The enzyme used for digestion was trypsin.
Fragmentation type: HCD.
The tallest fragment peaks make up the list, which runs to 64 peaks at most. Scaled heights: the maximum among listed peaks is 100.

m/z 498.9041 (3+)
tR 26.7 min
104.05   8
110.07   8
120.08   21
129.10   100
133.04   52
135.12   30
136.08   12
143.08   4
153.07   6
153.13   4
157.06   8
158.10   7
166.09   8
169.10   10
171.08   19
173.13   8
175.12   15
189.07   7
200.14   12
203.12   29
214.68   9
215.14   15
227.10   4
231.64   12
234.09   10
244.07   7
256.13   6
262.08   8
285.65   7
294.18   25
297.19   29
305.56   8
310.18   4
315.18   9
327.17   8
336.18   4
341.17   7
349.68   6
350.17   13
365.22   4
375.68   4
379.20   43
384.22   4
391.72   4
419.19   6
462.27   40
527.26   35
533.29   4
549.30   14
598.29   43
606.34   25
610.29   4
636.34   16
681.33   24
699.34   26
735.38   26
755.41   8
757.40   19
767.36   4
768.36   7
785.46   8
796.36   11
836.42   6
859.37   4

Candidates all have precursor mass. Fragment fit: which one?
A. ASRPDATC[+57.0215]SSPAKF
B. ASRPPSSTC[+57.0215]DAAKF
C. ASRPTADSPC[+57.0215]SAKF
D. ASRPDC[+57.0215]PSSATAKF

A, ASRPDATC[+57.0215]SSPAKF.

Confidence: near certain, 99%
Assigned peaks:
ion	m/z
imm(F)	120.08
imm(C(cam))	133.04
y1	166.09
y4^2+	231.64
SPA internal	256.13
y2	294.18
PAK internal	297.19
b3	315.18
b7-H2O^2+	341.17
b7^2+	350.17
y3	365.22
SPAK internal	384.22
y4	462.27
b5	527.26
y5	549.30
b6	598.29
y6	636.34
b7-H2O	681.33
b7	699.34
y7	796.36
b8	859.37